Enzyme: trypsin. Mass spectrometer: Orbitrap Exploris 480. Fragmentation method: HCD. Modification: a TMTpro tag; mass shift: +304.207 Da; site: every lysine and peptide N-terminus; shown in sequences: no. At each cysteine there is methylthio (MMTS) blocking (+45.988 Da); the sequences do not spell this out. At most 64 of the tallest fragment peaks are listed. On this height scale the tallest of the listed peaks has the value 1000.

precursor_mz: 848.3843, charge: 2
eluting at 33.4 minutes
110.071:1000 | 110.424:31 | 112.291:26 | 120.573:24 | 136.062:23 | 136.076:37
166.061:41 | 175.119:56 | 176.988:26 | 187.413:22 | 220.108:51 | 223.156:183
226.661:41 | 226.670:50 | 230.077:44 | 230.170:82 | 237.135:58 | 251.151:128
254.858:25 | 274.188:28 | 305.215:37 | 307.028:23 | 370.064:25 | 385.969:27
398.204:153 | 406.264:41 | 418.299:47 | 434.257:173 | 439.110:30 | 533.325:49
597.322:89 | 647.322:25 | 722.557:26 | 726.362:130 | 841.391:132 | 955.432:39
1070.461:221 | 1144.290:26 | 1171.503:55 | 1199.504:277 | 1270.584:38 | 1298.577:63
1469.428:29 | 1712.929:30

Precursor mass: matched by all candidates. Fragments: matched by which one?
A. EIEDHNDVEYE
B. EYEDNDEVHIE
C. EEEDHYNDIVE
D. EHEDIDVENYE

Chosen: B (EYEDNDEVHIE).

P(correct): 99%
Annotated peaks: 110.071 = imm H | 136.076 = imm Y | 223.156 = int(HI-CO) | 230.077 = int(DN) | 237.135 = int(VH) | 251.151 = int(HI) | 305.215 = whole tag | 398.204 = y3 | 406.264 = a1 | 434.257 = b1 | 597.322 = b2 | 726.362 = b3 | 841.391 = b4 | 955.432 = b5 | 1070.461 = b6 | 1171.503 = a7 | 1199.504 = b7 | 1270.584 = a8 | 1298.577 = b8